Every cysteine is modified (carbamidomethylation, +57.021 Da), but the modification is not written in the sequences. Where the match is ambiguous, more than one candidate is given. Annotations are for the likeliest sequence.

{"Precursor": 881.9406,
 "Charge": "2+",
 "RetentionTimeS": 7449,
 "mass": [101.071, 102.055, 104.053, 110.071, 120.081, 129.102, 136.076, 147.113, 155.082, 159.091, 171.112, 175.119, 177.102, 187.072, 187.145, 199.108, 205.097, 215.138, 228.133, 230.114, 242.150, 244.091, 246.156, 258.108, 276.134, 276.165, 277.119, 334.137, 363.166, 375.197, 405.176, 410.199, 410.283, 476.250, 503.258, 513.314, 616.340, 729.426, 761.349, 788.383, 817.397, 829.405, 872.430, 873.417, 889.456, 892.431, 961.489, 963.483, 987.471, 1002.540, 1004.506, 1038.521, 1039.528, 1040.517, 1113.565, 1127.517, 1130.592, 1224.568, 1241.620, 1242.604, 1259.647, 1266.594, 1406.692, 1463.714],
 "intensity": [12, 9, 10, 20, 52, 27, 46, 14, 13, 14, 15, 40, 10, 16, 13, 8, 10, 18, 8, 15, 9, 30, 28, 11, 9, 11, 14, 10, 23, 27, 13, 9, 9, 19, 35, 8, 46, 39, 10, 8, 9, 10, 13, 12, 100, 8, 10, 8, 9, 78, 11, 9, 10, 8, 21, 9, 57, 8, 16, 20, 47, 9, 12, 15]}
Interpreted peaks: 101.07 imm. Q; 102.06 imm. E; 120.08 imm. F; 171.11 b2; 175.12 y1; 177.10 GF-CO internal; 187.07 GE internal; 205.10 GF internal; 230.11 EQ-CO internal; 242.15 QL internal; 244.09 GEG internal; 246.16 y2; 258.11 EQ internal; 277.12 FE internal; 334.14 EGF internal; 375.20 y3; 405.18 FEQ internal; 503.26 y4; 616.34 y5; 729.43 y6; 761.35 b7; 788.38 y13-NH3++; 872.43 y7-NH3; 873.42 precursor-NH3++; 889.46 y7; 1002.54 y8; 1113.57 y9-NH3; 1130.59 y9; 1241.62 y10-H2O; 1242.60 b11-H2O; 1259.65 y10; 1406.69 y11; 1463.71 y12
Proposed peptide: IGEGFEQLCLLQEAR (99%)
PTMs: only the fixed ones
Precursor error: -3.0 ppm
Share of listed intensity explained: 68%
Cleavages seen: 13 of 14
Residues whose order the peaks leave open: I1-G2

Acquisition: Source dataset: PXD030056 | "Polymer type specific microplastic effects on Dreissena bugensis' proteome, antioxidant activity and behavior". The sample was prepared from Dreissena rostriformis bugensis. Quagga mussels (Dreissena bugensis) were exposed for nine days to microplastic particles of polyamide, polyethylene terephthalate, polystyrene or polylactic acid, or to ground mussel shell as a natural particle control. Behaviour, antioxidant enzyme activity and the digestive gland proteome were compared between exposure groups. Digestion protease: trypsin. Spectra from Q Exactive HF-X.